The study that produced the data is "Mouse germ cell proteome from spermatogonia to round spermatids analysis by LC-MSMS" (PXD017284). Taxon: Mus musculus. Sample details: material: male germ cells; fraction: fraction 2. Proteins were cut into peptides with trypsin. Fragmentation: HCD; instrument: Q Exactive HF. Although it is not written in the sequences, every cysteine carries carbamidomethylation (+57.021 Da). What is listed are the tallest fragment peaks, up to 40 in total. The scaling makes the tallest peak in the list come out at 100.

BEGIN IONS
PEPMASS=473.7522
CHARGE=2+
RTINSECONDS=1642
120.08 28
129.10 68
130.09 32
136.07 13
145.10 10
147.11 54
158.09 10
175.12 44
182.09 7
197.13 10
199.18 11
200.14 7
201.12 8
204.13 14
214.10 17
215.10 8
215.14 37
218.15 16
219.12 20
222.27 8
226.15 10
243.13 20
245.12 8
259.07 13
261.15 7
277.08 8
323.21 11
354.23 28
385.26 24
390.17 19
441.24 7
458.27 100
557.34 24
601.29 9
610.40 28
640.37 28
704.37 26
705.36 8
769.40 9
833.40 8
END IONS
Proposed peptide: LEM[Oxidation]VPVSR, 99%
Molecular formula: C40H71N11O13S
Precursor mass error: -5.8 ppm
Source protein: Tether containing UBX domain for GLUT4 (Aspscr1, Q8VBT9)
Location: 76-83
Identified fragments: 158.09 (y1-NH3); 175.12 (y1); 215.14 (a2); 243.13 (b2); 245.12 (y2-NH3); 390.17 (b3); 458.27 (y4); 557.34 (y5); 640.37 (y6-CH4SO); 704.37 (y6)